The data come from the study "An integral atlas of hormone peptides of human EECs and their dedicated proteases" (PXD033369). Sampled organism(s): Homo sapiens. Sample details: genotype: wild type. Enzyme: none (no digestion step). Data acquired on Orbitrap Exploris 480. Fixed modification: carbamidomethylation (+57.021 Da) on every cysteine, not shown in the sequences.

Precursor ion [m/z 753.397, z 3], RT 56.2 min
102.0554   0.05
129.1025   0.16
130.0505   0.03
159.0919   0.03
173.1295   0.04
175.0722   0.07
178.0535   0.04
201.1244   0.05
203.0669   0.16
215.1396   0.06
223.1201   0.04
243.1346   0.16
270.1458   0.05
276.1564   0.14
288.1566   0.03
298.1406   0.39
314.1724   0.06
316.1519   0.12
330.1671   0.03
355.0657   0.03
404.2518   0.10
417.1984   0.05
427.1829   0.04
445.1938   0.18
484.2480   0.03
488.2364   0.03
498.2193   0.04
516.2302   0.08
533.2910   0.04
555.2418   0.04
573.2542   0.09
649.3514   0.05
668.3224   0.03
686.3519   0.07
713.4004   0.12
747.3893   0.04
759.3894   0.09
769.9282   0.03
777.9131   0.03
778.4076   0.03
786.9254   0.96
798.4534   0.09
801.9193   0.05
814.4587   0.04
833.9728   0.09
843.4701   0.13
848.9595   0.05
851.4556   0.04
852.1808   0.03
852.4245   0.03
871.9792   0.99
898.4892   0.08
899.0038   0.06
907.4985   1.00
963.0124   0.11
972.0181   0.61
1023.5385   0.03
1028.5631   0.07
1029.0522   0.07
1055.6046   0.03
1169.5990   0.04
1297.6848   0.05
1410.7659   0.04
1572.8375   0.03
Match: DSLEAGLPLQVRGYPEEKKE (confidence 99%)
Chemical formula: C99H160N26O34
Theoretical neutral mass: 2257.1590 Da
Explained intensity: 82%
Backbone bonds with an ion: 10 of 19
Protein: Chromogranin-A (CHGA, P10645)
Organism: Homo sapiens
Measured neutral mass: 2257.169 Da
Order not fixed by the main ion series: D1-S2, P8-Y14, P15-E16, K19-E20
Fragment annotation:
102.0554   0.05 E immonium
129.1025   0.16 unknown
130.0505   0.03 y1-H2O
159.0919   0.03 unknown
173.1295   0.04 SL-CO internal
175.0722   0.07 a2
178.0535   0.04 unknown
201.1244   0.05 SL internal
203.0669   0.16 b2
215.1396   0.06 LE-CO internal
223.1201   0.04 unknown
243.1346   0.16 LE internal
270.1458   0.05 unknown
276.1564   0.14 y2
288.1566   0.03 a3
298.1406   0.39 b3-H2O
314.1724   0.06 LEA internal
316.1519   0.12 b3
330.1671   0.03 SLE internal
355.0657   0.03 unknown
404.2518   0.10 y3
417.1984   0.05 a4
427.1829   0.04 b4-H2O
445.1938   0.18 b4
484.2480   0.03 unknown
488.2364   0.03 a5
498.2193   0.04 b5-H2O
516.2302   0.08 b5
533.2910   0.04 y4
555.2418   0.04 b6-H2O
573.2542   0.09 b6
649.3514   0.05 unknown
668.3224   0.03 b7-H2O
686.3519   0.07 unknown
713.4004   0.12 unknown
747.3893   0.04 parent-H2O 3+
759.3894   0.09 y6
769.9282   0.03 unknown
777.9131   0.03 y13-H2O 2+
778.4076   0.03 y13-NH3 2+
786.9254   0.96 y13 2+
798.4534   0.09 unknown
801.9193   0.05 unknown
814.4587   0.04 unknown
833.9728   0.09 unknown
843.4701   0.13 y14 2+
848.9595   0.05 unknown
851.4556   0.04 unknown
852.1808   0.03 unknown
852.4245   0.03 unknown
871.9792   0.99 y15 2+
898.4892   0.08 y16-H2O 2+
899.0038   0.06 unknown
907.4985   1.00 y16 2+
963.0124   0.11 y17-H2O 2+
972.0181   0.61 y17 2+
1023.5385   0.03 unknown
1028.5631   0.07 y18 2+
1029.0522   0.07 unknown
1055.6046   0.03 unknown
1169.5990   0.04 unknown
1297.6848   0.05 unknown
1410.7659   0.04 unknown
1572.8375   0.03 y13